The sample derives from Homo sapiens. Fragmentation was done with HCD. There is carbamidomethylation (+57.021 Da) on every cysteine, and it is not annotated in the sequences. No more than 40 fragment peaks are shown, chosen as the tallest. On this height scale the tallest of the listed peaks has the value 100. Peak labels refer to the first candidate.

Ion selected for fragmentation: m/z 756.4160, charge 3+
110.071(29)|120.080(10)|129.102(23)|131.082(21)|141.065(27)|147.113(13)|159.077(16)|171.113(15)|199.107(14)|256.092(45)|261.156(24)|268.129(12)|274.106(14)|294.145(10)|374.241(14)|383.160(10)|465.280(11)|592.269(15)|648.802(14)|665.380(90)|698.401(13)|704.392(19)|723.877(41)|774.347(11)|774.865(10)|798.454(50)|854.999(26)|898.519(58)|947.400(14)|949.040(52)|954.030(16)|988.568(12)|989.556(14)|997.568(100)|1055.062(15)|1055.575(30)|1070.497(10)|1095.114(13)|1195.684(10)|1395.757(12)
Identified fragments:
- 110.07: immonium H
- 129.10: y1-H2O
- 131.08: y2²⁺
- 141.07: b2-H2O
- 147.11: y1
- 159.08: b2
- 171.11: int. PT-CO
- 199.11: int. PT
- 256.09: b3-H2O
- 261.16: y2
- 274.11: b3
- 374.24: y3
- 665.38: y18³⁺
- 698.40: y12²⁺
- 798.45: y14²⁺
- 855.00: y15²⁺
- 898.52: y16²⁺
- 949.04: y17²⁺
- 988.57: y18-H2O²⁺
- 997.57: y18²⁺
- 1195.68: y10
Candidate: ASDPTSISLSLLDKHSQIINK
Conf.: confident
Alternative assignments: none found
Mods: none
Elemental formula: C98H167N27O34
Monoisotopic mass: 2266.2169 Da
Share of listed intensity explained: 70%
Bond coverage: 11 of 20
Protein: BPI fold-containing family A member 2 (BPIFA2, Q96DR5)
Location: 175-195
Neutral mass: 2266.226 Da